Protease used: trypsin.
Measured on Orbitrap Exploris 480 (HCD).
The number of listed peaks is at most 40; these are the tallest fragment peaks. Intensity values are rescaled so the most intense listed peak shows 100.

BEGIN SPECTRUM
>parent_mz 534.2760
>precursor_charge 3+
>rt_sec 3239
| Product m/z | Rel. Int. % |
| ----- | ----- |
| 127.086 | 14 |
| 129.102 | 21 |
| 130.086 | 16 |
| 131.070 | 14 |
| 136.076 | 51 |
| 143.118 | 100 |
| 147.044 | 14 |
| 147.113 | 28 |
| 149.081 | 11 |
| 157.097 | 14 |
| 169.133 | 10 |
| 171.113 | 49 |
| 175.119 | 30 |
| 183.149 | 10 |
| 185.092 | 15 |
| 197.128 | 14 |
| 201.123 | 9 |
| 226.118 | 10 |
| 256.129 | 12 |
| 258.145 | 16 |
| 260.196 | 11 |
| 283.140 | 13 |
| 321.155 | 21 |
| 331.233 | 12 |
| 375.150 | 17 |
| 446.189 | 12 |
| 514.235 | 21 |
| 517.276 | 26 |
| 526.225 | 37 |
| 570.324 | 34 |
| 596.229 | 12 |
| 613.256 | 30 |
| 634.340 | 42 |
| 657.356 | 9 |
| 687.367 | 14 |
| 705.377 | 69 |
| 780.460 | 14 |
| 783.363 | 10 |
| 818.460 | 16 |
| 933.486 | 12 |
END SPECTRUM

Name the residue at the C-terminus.
Lysine [K].

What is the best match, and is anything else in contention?
AVSPANQDIATSDAIK
ID confidence: 0.99
Also possible: none

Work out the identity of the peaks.
129.102 is y1-H2O, 130.086 is y1-NH3, 143.118 is a2, 147.113 is y1, 157.097 is internal-SP-CO, 171.113 is b2, 185.092 is internal-SP, 256.129 is internal-SPA, 258.145 is b3, 260.196 is y2, 283.140 is internal-PAN, 331.233 is y3, 375.150 is internal-ATSD, 526.225 is internal-PANQD, 634.340 is y6, 687.367 is y7-H2O, 705.377 is y7, 783.363 is b8, 818.460 is y8, 933.486 is y9